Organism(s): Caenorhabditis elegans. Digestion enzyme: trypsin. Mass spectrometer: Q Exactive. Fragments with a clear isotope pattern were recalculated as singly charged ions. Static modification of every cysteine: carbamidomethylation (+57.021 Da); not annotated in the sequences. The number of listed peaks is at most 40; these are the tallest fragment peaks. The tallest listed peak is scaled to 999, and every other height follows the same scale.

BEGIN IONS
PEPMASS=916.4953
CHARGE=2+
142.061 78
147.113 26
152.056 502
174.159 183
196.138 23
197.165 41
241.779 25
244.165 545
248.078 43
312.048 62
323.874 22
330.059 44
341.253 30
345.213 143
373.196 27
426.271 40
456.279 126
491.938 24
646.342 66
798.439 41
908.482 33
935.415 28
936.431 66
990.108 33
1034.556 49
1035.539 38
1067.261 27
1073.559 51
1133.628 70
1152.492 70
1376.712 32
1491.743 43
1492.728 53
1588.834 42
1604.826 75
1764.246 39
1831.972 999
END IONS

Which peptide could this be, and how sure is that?
KVIDNEVQFISDVTPK
Match confidence: very strong, 99%

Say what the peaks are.
y(1) at 147.113, y(2) at 244.165, b(3) at 341.253, y(3) at 345.213, y(4)-H2O at 426.271, b(4) at 456.279, y(6) at 646.342, b(7) at 798.439, b(8)-H2O at 908.482, y(9) at 1034.556, b(9) at 1073.559, y(10) at 1133.628, y(12) at 1376.712, y(13) at 1491.743, b(14) at 1588.834, y(14) at 1604.826

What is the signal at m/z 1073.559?
The ion b(9) gives the peak at m/z 1073.559; it corresponds to the first 9 residues (KVIDNEVQF), charge 1+.